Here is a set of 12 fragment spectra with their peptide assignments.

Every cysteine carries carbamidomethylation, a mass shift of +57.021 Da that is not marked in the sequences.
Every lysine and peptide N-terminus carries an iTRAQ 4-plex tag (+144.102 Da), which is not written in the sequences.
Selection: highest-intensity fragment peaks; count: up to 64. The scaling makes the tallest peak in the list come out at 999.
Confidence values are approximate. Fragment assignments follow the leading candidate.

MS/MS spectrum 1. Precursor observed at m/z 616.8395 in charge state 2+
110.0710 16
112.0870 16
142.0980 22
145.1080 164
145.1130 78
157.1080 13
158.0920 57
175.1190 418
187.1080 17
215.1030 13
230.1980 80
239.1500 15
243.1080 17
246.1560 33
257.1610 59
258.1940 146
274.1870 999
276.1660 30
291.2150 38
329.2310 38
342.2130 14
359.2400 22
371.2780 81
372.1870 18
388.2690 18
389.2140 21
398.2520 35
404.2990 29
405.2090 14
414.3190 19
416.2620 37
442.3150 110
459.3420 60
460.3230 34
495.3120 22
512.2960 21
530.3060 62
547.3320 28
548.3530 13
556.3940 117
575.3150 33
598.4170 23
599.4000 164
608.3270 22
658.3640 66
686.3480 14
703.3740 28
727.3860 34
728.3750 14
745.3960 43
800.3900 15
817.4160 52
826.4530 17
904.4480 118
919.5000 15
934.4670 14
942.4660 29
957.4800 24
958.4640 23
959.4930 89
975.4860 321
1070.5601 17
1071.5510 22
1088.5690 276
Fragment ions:
ion	m/z
y1 +R	175.12
y2 +V	274.19
y3 +D	389.21
y5 +SV	575.32
y6 +Q	703.37
y7 +N	817.42
y8 +S	904.45
y9 +A	975.49
b1 +I	258.19
b2 +A	329.23
b3 +S	416.26
b4 +N	530.31
b5 +Q	658.36
b6 +S	745.40
b8 +VD	959.49
y1-H2O	157.11
y1-NH3	158.09
y2-NH3	257.16
y3-NH3	372.19
y6-NH3	686.35
y7-NH3	800.39
y9-H2O	957.48
y9-NH3	958.46
b3-H2O	398.25
b4-H2O	512.30
b6-H2O	727.39
b6-NH3	728.38
b7-H2O	826.45
b8-NH3	942.47
a1	230.20
a3	388.27
precursor-NH3++	608.33
int(SV)	187.11
int(VD)	215.10
int(NQ)	243.11
Imm-R-NH3	112.09
tag ion	145.11
Match: IASNQSVDVR [0.99]
Calculated mass: 1231.6642 Da

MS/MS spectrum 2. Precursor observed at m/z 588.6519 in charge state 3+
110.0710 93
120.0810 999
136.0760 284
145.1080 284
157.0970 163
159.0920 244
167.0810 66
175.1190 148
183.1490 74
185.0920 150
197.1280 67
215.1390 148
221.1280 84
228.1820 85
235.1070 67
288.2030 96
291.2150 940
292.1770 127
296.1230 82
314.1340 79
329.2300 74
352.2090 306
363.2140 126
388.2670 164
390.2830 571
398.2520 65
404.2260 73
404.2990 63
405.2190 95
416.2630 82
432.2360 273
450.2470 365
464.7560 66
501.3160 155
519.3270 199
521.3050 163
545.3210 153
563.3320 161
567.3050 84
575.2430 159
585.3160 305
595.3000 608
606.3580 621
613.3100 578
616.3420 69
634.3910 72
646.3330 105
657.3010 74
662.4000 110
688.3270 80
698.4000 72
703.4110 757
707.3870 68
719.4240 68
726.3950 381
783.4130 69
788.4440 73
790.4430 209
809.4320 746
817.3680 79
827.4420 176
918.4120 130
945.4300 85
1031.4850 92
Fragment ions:
ion	m/z
y1 +K	291.22
y2 +V	390.28
y3 +E	519.33
y4 +S	606.36
y5 +P	703.41
y5++	352.21
y6 +S	790.44
b1 +F	292.18
b2 +A	363.21
b3 +S	450.25
b4 +Y	613.31
b5 +L	726.40
b6 +T	827.44
y3-H2O	501.32
b3-H2O	432.24
b4-H2O	595.30
b6-H2O	809.43
a4	585.32
a5	698.40
int(SP-CO)	157.10
int(SP-H2O)	167.08
int(SP)	185.09
int(LT-H2O)	197.13
int(LT)	215.14
int(FS)	235.11
int(PSE-H2O)	296.12
int(PSE)	314.13
Imm-F	120.08
Imm-Y	136.08
tag ion	145.11
Match: FASYLTFSPSEVK [0.99]
Calculated mass: 1762.9385 Da

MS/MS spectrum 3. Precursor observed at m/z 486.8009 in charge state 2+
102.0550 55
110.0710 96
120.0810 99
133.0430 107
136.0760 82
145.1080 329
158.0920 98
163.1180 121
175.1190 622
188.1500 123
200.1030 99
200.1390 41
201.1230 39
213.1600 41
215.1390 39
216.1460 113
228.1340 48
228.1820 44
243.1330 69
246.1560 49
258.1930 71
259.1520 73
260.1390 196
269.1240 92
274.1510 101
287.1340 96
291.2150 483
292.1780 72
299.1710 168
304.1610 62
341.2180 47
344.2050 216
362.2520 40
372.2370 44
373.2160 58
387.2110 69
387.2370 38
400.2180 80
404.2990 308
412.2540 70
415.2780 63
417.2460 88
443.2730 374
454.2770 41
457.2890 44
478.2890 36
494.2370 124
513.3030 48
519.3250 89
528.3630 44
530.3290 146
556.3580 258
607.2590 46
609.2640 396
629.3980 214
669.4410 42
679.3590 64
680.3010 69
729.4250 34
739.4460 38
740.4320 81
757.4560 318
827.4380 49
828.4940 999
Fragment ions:
ion	m/z
y1 +R	175.12
y2 +E	304.16
y3 +L	417.25
y4 +L	530.33
y5 +V	629.40
y6 +Q	757.46
b1 +A	216.15
b2 +Q	344.21
b3 +V	443.27
b4 +L	556.36
b5 +L	669.44
y1-NH3	158.09
y2-NH3	287.13
y3-NH3	400.22
y4-NH3	513.30
y6-H2O	739.45
y6-NH3	740.43
a1	188.15
a3	415.28
a4	528.36
precursor-NH3++	478.29
int(QVL)	341.22
Imm-E	102.06
tag ion	145.11
Match: AQVLLER [0.99]
Calculated mass: 971.5886 Da

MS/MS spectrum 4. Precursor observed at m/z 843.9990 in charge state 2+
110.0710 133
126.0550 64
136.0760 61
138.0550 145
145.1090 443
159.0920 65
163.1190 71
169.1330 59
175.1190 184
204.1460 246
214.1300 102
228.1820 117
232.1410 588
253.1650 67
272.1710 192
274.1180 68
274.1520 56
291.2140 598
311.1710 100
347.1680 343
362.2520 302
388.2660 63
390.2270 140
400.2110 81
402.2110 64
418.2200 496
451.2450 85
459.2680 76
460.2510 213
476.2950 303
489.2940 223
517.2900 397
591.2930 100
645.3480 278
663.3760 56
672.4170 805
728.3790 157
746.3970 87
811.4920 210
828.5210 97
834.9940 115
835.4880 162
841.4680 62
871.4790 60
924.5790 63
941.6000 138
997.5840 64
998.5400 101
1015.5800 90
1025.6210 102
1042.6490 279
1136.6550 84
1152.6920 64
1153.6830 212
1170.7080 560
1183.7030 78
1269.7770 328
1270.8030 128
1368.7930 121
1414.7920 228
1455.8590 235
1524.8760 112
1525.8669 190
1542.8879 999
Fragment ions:
ion	m/z
y1 +K	291.21
y2 +A	362.25
y3 +N	476.30
y5 +PV	672.42
y6 +R	828.52
y7 +L	941.60
y8 +T	1042.65
y9 +Q	1170.71
y10 +V	1269.78
y11 +W	1455.86
b1 +S	232.14
b2 +W	418.22
b3 +V	517.29
b4 +Q	645.35
b5 +T	746.40
b7 +LR	1015.58
b10++ +PVN	663.38
y3-NH3	459.27
y6-NH3	811.49
y7-NH3	924.58
y8-NH3	1025.62
y9-H2O	1152.69
y9-NH3	1153.68
b2-H2O	400.21
b5-H2O	728.38
b6-H2O	841.47
a1	204.15
a2	390.23
a3	489.29
precursor-H2O++	834.99
precursor-NH3++	835.49
int(PVN)	311.17
Imm-W	159.09
tag ion	145.11
Match: SWVQTLRPVNAK [0.99]
Calculated mass: 1685.9821 Da

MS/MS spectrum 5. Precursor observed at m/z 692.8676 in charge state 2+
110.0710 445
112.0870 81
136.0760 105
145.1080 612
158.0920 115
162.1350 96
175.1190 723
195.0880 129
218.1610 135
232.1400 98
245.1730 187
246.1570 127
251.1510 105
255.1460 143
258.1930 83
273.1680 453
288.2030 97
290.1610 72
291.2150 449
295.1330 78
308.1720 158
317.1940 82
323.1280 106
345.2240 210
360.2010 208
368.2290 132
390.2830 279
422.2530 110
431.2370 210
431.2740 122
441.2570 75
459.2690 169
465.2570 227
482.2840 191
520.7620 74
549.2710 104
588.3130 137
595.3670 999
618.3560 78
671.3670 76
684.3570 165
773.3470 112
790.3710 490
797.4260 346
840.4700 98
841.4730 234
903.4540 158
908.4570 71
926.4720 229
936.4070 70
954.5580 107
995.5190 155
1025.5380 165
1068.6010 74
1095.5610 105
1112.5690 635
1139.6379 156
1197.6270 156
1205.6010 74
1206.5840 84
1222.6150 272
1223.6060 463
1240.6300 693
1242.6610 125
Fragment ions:
ion	m/z
y1 +R	175.12
y2 +L	288.20
y3 +G	345.22
y4 +H	482.28
y5 +I	595.37
y7 +SD	797.43
y8 +E	926.47
y9 +V	1025.54
y10 +S	1112.57
b1 +Q	273.17
b2 +S	360.20
b3 +V	459.27
b4 +E	588.31
b6 +SD	790.37
b7 +I	903.45
b8++ +H	520.76
b9++ +G	549.27
y1-NH3	158.09
y4-NH3	465.26
y8-H2O	908.46
b3-H2O	441.26
b6-NH3	773.35
a1	245.17
a3	431.27
precursor-NH3++	684.36
int(HG)	195.09
int(IH)	251.15
int(IHG)	308.17
Imm-H	110.07
Imm-R-NH3	112.09
tag ion	145.11
Match: QSVESDIHGLR [0.99]
Calculated mass: 1383.7228 Da

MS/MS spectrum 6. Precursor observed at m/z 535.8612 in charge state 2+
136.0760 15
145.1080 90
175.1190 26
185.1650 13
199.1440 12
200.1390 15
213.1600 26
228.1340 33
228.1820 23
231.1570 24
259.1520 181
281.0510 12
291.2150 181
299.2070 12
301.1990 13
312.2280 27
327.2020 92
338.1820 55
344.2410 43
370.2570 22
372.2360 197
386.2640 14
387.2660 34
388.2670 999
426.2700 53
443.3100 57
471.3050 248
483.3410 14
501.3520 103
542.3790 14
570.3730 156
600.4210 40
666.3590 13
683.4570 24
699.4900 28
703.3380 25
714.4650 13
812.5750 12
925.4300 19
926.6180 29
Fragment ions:
ion	m/z
y1 +K	291.22
y2 +P	388.27
y3 +I	501.35
y4 +V	600.42
y5 +V	699.49
y6 +L	812.58
b1 +N	259.15
b2 +L	372.24
b3 +V	471.31
b4 +V	570.37
b5 +I	683.46
y2-H2O	370.26
y3-H2O	483.34
a1	231.16
a2	344.24
a3	443.31
a4	542.38
int(LV-CO)	185.17
int(VV)	199.14
int(LV)	213.16
int(LVV)	312.23
tag ion	145.11
Match: NLVVIPK [0.99]
Calculated mass: 1069.7103 Da

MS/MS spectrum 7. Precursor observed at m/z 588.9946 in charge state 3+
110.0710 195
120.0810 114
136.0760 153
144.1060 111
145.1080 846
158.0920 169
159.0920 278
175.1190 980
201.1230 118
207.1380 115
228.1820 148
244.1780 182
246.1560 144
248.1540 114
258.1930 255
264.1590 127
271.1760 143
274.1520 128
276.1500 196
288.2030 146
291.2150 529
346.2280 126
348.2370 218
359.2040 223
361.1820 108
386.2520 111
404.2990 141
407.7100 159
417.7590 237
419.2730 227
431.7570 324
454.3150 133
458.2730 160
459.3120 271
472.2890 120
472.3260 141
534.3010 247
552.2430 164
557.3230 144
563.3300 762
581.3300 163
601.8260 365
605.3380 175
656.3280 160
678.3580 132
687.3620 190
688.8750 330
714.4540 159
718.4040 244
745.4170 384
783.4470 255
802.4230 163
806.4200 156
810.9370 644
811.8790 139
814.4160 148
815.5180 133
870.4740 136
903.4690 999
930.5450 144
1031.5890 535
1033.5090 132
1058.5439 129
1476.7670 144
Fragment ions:
ion	m/z
y1 +R	175.12
y2 +I	288.20
y4 +FQ	563.33
y5 +D	678.36
y6 +Q	806.42
y7 +P	903.47
y10++ +SNK	688.88
y11++ +L	745.42
b1 +M	276.15
b5++	431.76
b8++ +PQD	601.83
y1-NH3	158.09
y2-NH3	271.18
a1	248.15
Imm-F	120.08
tag ion	145.11
Match: MLSNKPQDFQIR [0.99]
Calculated mass: 1763.9596 Da

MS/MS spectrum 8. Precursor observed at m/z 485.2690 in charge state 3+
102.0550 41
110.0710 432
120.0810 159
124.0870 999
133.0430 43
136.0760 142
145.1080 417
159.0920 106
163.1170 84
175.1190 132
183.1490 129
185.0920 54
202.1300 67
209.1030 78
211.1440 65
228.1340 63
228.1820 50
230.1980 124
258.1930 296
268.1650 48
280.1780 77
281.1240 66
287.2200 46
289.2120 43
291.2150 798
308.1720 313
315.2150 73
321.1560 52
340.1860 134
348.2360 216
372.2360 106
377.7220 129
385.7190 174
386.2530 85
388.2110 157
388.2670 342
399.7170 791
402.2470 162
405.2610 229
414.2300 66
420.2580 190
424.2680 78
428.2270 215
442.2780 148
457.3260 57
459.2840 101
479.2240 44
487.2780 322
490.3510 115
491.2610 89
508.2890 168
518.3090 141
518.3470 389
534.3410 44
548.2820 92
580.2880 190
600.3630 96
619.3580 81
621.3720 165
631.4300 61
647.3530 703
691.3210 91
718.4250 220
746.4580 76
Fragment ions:
ion	m/z
y1 +K	291.22
y2 +E	420.26
y3 +C	580.29
b1 +L	258.19
b2 +F	405.26
b3 +L	518.35
b4 +L	631.43
b5 +D	746.46
y2-H2O	402.25
y4-NH3	691.32
a1	230.20
a3	490.35
Imm-E	102.06
Imm-F	120.08
Imm-C(cam)	133.04
tag ion	145.11
Match: LFLLDQCEK [0.99]
Calculated mass: 1452.7890 Da

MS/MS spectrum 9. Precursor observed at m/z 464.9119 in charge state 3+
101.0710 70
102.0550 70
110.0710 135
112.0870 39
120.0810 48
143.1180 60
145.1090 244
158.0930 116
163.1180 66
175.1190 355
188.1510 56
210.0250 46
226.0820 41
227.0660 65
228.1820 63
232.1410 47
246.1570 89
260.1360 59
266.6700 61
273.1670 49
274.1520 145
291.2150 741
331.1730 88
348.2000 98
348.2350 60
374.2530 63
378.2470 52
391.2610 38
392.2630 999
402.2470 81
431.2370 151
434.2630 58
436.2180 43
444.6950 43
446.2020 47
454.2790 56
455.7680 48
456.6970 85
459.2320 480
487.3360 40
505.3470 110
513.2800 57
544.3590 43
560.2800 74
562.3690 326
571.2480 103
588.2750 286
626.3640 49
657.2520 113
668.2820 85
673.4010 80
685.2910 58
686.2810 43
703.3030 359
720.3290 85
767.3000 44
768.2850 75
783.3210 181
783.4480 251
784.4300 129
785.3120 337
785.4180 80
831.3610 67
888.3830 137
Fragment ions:
ion	m/z
y1 +K	291.22
y2 +T	392.26
y3 +L	505.35
y4 +G	562.37
b1 +E	274.15
b2 +G	331.17
b3 +Q	459.23
b4 +E	588.28
b5 +D	703.30
b6 +Q	831.36
b7 +G	888.38
y2-H2O	374.25
y3-H2O	487.34
y4-H2O	544.36
y5-NH3	673.40
b4-NH3	571.25
b5-H2O	685.29
b5-NH3	686.28
a1	246.16
a3	431.24
a4	560.28
Imm-Q	101.07
Imm-E	102.06
tag ion	145.11
Match: EGQEDQGLTK [0.99]
Calculated mass: 1391.7136 Da

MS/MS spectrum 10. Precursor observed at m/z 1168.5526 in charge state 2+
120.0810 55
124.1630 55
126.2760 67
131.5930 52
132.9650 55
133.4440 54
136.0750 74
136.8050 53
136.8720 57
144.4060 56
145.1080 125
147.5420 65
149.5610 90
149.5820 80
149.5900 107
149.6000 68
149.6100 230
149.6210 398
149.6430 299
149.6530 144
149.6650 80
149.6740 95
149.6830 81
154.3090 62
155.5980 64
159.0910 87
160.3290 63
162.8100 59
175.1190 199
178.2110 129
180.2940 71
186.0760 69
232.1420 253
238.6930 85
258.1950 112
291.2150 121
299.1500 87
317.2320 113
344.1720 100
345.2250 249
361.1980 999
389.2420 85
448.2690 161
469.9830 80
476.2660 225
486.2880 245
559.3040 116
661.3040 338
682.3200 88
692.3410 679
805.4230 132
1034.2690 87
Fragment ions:
ion	m/z
y1 +R	175.12
y2 +W	361.20
y6	661.30
b1 +S	232.14
b2 +I	345.23
b3 +M	476.27
b5 +TD	692.34
b6 +L	805.42
y2-NH3	344.17
b4-H2O	559.30
a2	317.23
a3	448.27
Imm-Y	136.08
Imm-W	159.09
tag ion	145.11
Match: SIMTDLYYLSQTDGAGDWR [0.90]
Calculated mass: 2335.0912 Da

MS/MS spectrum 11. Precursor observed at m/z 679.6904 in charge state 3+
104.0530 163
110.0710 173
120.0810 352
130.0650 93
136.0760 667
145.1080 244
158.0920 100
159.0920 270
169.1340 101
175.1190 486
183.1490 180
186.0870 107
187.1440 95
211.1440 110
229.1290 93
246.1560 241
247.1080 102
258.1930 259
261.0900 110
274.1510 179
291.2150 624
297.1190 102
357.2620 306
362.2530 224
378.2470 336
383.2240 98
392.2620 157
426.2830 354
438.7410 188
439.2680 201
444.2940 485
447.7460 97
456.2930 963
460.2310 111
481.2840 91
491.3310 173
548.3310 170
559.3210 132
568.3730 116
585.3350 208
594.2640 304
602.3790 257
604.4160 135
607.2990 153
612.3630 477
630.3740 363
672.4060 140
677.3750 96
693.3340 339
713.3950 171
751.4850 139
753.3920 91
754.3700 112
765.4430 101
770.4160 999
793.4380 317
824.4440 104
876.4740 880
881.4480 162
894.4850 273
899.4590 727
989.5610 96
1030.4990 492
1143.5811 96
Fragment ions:
ion	m/z
y1 +R	175.12
y2 +A	246.16
y4 +PI	456.29
y5 +E	585.34
y6 +Q	713.40
y7 +G	770.42
y8 +E	899.46
y9 +M	1030.50
y10 +L	1143.58
b1 +L	258.19
b2 +V	357.26
b3 +S	444.29
b4 +W	630.37
b5 +Y	793.44
b6 +T	894.49
y1-NH3	158.09
y2-NH3	229.13
y4-NH3	439.27
y7-NH3	753.39
y8-H2O	881.45
b3-H2O	426.28
b4-H2O	612.36
b6-H2O	876.47
b7-H2O	989.56
a4	602.38
a5	765.44
int(PI-CO)	183.15
int(GQ)	186.09
int(PI)	211.14
int(ME)	261.09
Imm-M	104.05
Imm-Y	136.08
Imm-W	159.09
tag ion	145.11
Match: LVSWYTLMEGQEPIAR [0.99]
Calculated mass: 2036.0523 Da

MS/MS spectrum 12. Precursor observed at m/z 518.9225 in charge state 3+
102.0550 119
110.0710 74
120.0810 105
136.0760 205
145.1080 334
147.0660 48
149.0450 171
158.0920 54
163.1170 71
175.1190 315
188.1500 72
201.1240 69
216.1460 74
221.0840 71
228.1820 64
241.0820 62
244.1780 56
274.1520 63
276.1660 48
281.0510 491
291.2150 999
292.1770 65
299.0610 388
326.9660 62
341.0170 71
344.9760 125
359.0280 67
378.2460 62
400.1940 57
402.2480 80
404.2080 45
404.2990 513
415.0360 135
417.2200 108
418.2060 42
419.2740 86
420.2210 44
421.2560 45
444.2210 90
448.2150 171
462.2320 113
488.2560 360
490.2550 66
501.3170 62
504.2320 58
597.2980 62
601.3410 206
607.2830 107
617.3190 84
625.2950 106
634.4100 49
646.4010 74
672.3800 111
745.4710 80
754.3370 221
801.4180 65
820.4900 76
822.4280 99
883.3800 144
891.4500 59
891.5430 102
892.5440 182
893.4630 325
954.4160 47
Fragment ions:
ion	m/z
y1 +R	175.12
y3 +NQ	417.22
y4 +A	488.26
y5 +L	601.34
y6 +A	672.38
y7 +E	801.42
b1 +E	274.15
b3 +TS	462.23
b4 +Y	625.30
b5 +E	754.34
b6 +E	883.38
b7 +A	954.42
y1-NH3	158.09
y3-NH3	400.19
b3-H2O	444.22
b4-H2O	607.28
a4	597.30
Imm-E	102.06
Imm-Y	136.08
tag ion	145.11
Match: ETSYEEALANQR [0.99]
Calculated mass: 1553.7443 Da

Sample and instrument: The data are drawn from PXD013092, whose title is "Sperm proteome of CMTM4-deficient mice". The sample was sourced from Mus musculus. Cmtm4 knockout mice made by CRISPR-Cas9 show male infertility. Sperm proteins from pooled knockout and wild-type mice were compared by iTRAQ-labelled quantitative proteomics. Sample details: material: sperm; itraq mix: Cmtm4 knockout and wild type. For digestion, trypsin was used. Run on Q Exactive.